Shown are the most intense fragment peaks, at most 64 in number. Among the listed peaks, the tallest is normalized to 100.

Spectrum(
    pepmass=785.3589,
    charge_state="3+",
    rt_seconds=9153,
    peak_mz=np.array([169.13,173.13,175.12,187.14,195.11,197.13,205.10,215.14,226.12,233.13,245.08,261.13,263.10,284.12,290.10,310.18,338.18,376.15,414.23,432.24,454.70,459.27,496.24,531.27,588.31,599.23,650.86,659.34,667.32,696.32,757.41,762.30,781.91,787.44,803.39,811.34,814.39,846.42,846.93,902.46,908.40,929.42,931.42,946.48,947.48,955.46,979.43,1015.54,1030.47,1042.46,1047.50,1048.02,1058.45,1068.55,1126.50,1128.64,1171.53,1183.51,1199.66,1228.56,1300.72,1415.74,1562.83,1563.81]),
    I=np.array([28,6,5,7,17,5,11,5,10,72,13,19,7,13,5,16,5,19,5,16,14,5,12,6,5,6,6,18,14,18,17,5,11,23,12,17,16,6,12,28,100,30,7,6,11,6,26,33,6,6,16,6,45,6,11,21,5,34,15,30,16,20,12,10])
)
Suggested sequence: IHGLDMFDEIGFAPDAEGEYK, secure
Mods: none
Monoisotopic mass: 2353.0573 Da
Mass error: -1.0 ppm
Intensity explained: 41%
Organism: Saccharomyces cerevisiae
Observed mass: 2353.055 Da
Order not shown by the fragments: I1-M6, A16-E17, G18-E19, Y20-K21
Peak identities:
int(APD) 284.12
y2 310.18
y8++ 454.70
y4 496.24
int(PDAEGE) 599.23
b6 667.32
y6 696.32
y7 811.34
b7 814.39
y8 908.40
b8 929.42
y9 979.43
a9 1030.47
b9 1058.45
y10 1126.50
b10 1171.53
y11 1183.51
b11 1228.56

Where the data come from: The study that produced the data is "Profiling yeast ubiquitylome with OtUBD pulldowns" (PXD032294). The origin of the sample is Saccharomyces cerevisiae. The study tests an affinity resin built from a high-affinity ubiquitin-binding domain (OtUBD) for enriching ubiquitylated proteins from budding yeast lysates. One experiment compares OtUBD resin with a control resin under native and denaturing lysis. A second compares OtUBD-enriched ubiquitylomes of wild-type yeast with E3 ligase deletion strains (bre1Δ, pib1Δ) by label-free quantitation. Sample details: material: whole cell lysate, affinity pulldown eluate; medium: YPD; time: mid-exponential phase. Enzyme used for proteolysis: trypsin. The spectra were recorded on Q Exactive.